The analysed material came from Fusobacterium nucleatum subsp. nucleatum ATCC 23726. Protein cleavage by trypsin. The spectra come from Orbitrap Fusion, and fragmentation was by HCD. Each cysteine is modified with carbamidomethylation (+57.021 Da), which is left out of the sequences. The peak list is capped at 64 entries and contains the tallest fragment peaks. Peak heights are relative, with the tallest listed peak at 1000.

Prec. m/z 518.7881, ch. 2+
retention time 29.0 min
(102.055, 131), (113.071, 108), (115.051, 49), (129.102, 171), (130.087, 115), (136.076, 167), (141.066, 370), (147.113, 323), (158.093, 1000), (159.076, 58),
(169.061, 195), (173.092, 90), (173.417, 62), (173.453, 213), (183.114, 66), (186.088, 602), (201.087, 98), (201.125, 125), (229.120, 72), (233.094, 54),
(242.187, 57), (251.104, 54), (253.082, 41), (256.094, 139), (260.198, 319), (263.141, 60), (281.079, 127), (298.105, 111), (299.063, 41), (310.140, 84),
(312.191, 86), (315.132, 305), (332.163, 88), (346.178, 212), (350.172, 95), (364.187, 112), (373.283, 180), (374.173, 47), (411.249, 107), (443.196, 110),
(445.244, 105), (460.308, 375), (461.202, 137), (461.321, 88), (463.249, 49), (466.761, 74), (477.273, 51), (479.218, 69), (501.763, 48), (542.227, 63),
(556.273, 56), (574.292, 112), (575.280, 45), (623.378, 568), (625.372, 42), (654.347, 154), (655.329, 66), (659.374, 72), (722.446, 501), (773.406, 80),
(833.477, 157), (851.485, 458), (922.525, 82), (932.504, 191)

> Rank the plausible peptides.
NAEVYSLLK
Reliability: near certain
Not ruled out: nothing close

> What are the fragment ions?
mz,ion
102.055,E immonium
129.102,y1-18
130.087,y1-17
136.076,Y immonium
147.113,y1
158.093,a2
169.061,b2-17
173.092,internal-AE-28
183.114,internal-SL-18
186.088,b2
201.087,internal-AE
201.125,internal-SL
229.120,internal-EV
233.094,internal-YS-18
242.187,y2-18
251.104,internal-YS
260.198,y2
263.141,internal-VY
298.105,b3-17
312.191,y5^2
315.132,b3
332.163,internal-VYS-18
346.178,internal-YSL-18
350.172,internal-VYS
364.187,internal-YSL
373.283,y3
460.308,y4
477.273,internal-YSLL
479.218,internal-EVYS
623.378,y5
722.446,y6
833.477,y7-18
851.485,y7
922.525,y8